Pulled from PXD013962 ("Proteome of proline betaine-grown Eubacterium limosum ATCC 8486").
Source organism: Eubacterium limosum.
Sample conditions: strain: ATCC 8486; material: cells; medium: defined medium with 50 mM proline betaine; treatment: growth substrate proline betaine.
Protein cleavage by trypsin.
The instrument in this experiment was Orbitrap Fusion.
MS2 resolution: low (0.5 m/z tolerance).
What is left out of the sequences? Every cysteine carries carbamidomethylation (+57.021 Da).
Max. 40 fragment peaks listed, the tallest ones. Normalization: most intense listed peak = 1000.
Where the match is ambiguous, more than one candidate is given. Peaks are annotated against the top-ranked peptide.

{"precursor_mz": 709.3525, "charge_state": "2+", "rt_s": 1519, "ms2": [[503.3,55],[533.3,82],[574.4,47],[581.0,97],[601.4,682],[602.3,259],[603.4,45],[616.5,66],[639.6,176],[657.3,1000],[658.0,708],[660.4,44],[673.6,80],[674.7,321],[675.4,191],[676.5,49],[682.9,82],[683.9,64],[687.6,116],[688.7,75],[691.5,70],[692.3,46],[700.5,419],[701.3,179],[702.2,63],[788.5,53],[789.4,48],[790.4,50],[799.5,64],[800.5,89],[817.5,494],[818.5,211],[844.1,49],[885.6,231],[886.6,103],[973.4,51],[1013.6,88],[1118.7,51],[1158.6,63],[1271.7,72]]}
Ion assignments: 601.4 is y5, 885.6 is y8, 1013.6 is y9, 581.0 is y10++, 616.5 is y11++, 533.3 is b5, 817.5 is b8, 1158.6 is b11, 1271.7 is b12, 799.5 is b8-H2O, 800.5 is b8-NH3, 602.3 is y5 13C, 818.5 is b8 13C, 886.6 is y8 13C
Proposed peptide: ADAFQGQVPEDIK
Confidence: 99%
Modifications: none | Molecular formula: C62H96N16O22 | Calculated monoisotopic mass: 1416.6885 Da | Precursor mass error: +1.4 ppm | Share of listed intensity explained: 39% | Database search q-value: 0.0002 | Observed mass: 1416.690 Da